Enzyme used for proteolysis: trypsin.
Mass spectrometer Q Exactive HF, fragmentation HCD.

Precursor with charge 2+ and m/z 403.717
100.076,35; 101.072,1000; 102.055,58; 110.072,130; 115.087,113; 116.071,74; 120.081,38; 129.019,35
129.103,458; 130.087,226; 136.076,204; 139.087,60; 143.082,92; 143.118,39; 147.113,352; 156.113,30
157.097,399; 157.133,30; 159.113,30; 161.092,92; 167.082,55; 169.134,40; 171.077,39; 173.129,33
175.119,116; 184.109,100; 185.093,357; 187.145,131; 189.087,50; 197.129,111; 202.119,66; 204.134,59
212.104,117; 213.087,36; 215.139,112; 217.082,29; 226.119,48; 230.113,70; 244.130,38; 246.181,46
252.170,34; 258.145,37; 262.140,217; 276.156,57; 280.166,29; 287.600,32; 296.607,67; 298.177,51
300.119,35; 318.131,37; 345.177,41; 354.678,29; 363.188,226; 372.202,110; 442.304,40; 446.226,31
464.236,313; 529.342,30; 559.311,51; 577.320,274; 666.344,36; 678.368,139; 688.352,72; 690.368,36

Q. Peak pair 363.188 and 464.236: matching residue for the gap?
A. That is a gap of 101.048, so it matches threonine (T) (residue mass 101.048).

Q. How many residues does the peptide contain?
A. Its length is 7 residues.

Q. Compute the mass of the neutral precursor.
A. Take the m/z, subtract 1.00728, multiply what remains by 2, and you get 805.419 Da.

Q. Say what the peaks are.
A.
* 147.113 = y1
* 262.140 = y2
* 363.188 = y3
* 464.236 = y4
* 577.320 = y5
* 678.368 = y6
* 230.113 = b2
* 129.103 = y1-H2O
* 130.087 = y1-NH3
* 244.130 = y2-H2O
* 345.177 = y3-H2O
* 446.226 = y4-H2O
* 559.311 = y5-H2O
* 212.104 = b2-H2O
* 101.072 = a1
* 202.119 = a2
* 187.145 = internal TL-CO
* 189.087 = internal TD-CO
* 197.129 = internal TL-H2O
* 215.139 = internal TL
* 217.082 = internal TD
* 300.119 = internal TTD-H2O
* 318.131 = internal TTD

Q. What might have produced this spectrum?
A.
#1 (+57.02)-ATLTTDK 90%

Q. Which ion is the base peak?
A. At m/z 101.072: a1, corresponding to the first residue (A), charge 1+, minus CO.

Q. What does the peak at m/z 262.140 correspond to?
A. m/z 262.140 is identified as y2, representing the last 2 residues (DK), charge 1+.

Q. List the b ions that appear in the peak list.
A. b2.

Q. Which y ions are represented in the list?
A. y1, y2, y3, y4, y5 and y6.